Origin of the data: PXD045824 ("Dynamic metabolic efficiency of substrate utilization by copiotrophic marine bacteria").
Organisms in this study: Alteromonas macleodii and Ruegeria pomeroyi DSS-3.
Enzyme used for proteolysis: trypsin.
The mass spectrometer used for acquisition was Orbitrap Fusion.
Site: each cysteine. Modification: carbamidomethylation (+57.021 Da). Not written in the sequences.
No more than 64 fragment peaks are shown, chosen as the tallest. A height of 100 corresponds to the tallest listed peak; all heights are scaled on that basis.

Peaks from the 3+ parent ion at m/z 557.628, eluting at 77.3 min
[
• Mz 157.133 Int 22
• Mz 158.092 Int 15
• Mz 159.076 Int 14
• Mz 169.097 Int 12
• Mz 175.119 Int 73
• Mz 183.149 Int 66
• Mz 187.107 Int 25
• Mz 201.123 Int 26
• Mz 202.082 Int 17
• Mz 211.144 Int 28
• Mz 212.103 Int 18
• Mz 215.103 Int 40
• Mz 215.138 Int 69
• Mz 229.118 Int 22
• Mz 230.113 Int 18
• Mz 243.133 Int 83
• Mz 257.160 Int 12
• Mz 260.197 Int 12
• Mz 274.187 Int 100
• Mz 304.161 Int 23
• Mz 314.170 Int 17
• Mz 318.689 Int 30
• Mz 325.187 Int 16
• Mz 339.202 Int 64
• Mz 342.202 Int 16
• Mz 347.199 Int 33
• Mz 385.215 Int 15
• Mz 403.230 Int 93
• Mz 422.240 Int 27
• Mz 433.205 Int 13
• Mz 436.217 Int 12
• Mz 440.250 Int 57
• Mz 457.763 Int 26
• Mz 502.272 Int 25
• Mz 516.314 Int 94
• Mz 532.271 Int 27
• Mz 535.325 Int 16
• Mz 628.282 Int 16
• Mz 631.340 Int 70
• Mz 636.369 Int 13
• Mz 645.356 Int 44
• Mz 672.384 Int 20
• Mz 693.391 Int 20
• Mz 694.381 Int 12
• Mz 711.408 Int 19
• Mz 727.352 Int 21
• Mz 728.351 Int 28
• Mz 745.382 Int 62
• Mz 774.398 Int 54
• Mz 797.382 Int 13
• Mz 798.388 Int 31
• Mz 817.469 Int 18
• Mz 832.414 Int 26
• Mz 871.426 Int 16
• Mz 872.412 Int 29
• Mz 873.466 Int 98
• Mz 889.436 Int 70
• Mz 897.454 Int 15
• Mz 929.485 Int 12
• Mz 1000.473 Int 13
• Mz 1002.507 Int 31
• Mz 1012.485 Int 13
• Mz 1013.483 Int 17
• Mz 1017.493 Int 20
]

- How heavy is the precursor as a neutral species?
  Mass (neutral) 1669.862 Da, computed as (m/z − 1.00728) × 3.

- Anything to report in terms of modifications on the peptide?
  Nope.

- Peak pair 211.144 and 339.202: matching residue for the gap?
  Gap of 128.058 observed, consistent with residue mass 128.059 for glutamine (Q).

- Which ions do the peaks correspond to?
  175.119 → y1
274.187 → y2
403.230 → y3
516.314 → y4
631.340 → y5
745.382 → y6
832.414 → y7
889.436 → y8
1017.493 → y10
211.144 → b2
339.202 → b3
440.250 → b4
711.408 → b7
158.092 → y1-NH3
257.160 → y2-NH3
385.215 → y3-H2O
728.351 → y6-NH3
871.426 → y8-H2O
872.412 → y8-NH3
436.217 → y8-H2O++
1000.473 → y10-NH3
422.240 → b4-H2O
535.325 → b5-H2O
636.369 → b6-H2O
693.391 → b7-H2O
694.381 → b7-NH3
183.149 → a2
159.076 → TG internal
201.123 → DI-CO internal
202.082 → SN internal
212.103 → QT-H2O internal
215.138 → TL internal
229.118 → DI internal
230.113 → QT internal
243.133 → IE internal
342.202 → IEV internal

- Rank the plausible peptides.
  {"PIQTLTGAGSNDIEVR": 0.99}